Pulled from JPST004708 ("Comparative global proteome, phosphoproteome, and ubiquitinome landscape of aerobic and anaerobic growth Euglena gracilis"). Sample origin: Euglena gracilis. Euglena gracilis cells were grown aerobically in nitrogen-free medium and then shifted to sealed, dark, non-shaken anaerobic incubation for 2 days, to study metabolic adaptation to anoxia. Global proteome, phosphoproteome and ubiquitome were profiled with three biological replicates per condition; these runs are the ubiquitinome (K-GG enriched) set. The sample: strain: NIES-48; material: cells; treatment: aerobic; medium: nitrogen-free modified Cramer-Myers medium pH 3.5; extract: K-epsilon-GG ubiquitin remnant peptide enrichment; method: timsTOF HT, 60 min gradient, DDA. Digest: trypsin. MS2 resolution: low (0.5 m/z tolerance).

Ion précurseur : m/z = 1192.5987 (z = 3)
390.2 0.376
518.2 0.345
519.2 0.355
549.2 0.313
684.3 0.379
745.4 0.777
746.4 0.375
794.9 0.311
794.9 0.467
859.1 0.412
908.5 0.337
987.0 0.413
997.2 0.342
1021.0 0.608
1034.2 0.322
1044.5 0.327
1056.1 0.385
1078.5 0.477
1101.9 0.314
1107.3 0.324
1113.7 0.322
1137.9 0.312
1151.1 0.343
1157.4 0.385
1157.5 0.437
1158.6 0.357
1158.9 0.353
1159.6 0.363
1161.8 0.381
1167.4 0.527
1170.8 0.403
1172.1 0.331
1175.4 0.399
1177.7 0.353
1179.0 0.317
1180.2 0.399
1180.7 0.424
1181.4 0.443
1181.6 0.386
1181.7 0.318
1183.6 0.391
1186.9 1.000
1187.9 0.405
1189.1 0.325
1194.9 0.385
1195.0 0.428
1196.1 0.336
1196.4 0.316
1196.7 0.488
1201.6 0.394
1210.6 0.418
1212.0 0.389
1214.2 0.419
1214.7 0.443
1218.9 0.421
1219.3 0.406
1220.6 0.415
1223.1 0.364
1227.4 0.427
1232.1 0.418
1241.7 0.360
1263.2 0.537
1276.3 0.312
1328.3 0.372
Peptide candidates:
1. QPQASPLSVADQVATIYTGINGYLDDINLEDVR: uncertain
Peak annotations:
  518.2 y4
  745.4 y6
  746.4 y6 M+1
  908.5 b9
  1021.0 b20 2+
  1177.7 y21 2+
  1186.9 parent-H2O 3+
  1201.6 y10
  1241.7 y22 2+